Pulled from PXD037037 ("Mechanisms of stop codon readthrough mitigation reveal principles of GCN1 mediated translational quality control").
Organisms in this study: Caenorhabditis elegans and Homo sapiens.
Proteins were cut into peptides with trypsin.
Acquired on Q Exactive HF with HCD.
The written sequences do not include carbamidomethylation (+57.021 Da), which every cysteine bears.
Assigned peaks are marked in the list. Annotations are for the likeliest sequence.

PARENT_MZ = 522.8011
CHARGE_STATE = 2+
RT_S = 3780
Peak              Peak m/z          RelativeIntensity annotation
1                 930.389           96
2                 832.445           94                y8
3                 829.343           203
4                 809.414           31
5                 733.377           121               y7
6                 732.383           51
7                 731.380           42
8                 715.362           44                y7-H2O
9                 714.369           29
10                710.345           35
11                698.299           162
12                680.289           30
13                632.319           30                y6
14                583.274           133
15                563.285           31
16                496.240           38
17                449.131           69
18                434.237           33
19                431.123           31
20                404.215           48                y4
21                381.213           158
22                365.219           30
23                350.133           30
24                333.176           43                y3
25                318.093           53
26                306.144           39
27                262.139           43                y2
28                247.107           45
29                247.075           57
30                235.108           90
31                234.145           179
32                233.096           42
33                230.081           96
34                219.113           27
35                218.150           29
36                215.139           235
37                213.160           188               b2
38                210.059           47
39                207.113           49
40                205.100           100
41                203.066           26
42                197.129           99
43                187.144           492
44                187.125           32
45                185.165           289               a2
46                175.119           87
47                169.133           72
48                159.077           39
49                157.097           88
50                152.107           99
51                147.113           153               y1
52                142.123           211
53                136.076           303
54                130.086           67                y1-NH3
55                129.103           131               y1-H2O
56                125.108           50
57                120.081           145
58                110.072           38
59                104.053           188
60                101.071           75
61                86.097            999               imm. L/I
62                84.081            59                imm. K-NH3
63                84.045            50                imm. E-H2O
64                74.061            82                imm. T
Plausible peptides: {"VLVTEVAADK": "very strong"}
PTMs: none
Elemental formula: C46H81N11O16
Precursor mass error: +1.3 ppm
Share of listed intensity explained: 36%
Bond coverage: 7 of 9